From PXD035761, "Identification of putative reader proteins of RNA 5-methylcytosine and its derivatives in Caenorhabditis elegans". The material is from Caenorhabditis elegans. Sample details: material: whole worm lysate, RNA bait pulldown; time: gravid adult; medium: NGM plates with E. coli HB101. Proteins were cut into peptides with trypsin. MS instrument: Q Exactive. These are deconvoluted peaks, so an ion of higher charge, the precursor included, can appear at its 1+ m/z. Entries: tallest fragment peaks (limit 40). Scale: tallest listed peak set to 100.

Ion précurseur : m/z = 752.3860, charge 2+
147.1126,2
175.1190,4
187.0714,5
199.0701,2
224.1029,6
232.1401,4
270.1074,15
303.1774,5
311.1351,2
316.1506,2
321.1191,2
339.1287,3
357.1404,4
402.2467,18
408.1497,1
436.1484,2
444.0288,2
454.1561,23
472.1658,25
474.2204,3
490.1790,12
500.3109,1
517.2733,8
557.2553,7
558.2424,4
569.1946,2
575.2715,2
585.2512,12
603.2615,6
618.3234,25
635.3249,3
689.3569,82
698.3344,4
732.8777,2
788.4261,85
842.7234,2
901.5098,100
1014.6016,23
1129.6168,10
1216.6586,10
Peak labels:
175.1190 → y1 +R
232.1401 → y2 +G
303.1774 → y3 +A
402.2467 → y4 +V
517.2733 → y5 +D
618.3234 → y6 +T
689.3569 → y7 +A
788.4261 → y8 +V
901.5098 → y9 +L
1014.6016 → y10 +I
1129.6168 → y11 +D
1216.6586 → y12 +S
187.0714 → b2 +EG
490.1790 → b5 +TSD
603.2615 → b6 +I
270.1074 → b3-H2O
357.1404 → b4-H2O
472.1658 → b5-H2O
585.2512 → b6-H2O
698.3344 → b7-H2O
575.2715 → a6
316.1506 → internal-SDI
Proposed peptide: EGTSDILVATDVAGR
Confidence: secure, 99%
Close rivals: none found
Chemical formula: C62H106N18O25
Theoretical neutral mass: 1502.7577 Da
Precursor error: -0.1 ppm
Explained intensity: 87%
Bonds covered: 13 of 14
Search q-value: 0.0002
From protein: Probable ATP-dependent RNA helicase DDX23 (ddx-23, Q95QN2)
Organism: Caenorhabditis elegans
Residues the ladder does not order: E1-G2